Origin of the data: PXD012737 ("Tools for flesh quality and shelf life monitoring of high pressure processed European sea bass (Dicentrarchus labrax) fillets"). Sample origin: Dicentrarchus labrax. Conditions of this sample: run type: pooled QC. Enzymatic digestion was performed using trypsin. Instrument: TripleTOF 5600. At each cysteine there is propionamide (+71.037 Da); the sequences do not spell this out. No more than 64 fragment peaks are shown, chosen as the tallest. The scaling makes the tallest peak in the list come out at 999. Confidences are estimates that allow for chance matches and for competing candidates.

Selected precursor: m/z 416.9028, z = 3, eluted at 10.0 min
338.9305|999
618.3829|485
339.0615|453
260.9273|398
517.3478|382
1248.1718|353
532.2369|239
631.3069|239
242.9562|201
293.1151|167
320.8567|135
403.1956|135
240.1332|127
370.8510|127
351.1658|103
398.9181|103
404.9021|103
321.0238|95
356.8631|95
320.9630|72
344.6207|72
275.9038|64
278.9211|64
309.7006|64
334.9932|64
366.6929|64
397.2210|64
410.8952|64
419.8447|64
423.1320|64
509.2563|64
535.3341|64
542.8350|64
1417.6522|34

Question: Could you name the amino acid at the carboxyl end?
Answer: Lysine (K).

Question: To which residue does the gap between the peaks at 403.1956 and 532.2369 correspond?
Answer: The interval measures 129.0413 and matches glutamate (E), residue mass 129.0426.

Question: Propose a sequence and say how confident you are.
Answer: (pyro)-QKYEVTTLRK
Assignment confidence: very high, 99%

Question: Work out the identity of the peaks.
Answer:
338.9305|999 n/a
618.3829|485 y5
339.0615|453 n/a
260.9273|398 n/a
517.3478|382 y4
1248.1718|353 n/a
532.2369|239 b4
631.3069|239 b5
242.9562|201 n/a
293.1151|167 n/a
320.8567|135 n/a
403.1956|135 b3
240.1332|127 b2
370.8510|127 n/a
351.1658|103 n/a
398.9181|103 n/a
404.9021|103 n/a
321.0238|95 n/a
356.8631|95 n/a
320.9630|72 n/a
344.6207|72 n/a
275.9038|64 n/a
278.9211|64 n/a
309.7006|64 y5++
334.9932|64 n/a
366.6929|64 n/a
397.2210|64 n/a
410.8952|64 p-H2O+++
419.8447|64 n/a
423.1320|64 n/a
509.2563|64 n/a
535.3341|64 n/a
542.8350|64 n/a
1417.6522|34 n/a

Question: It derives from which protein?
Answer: Troponin T type 3a (skeletal, fast) (tnnt3a, A0A8C4NRE8), residues 256 to 265.

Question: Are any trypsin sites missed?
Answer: Uncut after K2 and R9; total 2.

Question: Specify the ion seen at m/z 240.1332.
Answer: The peak at m/z 240.1332 is b2: the first 2 residues (QK), charge 1+.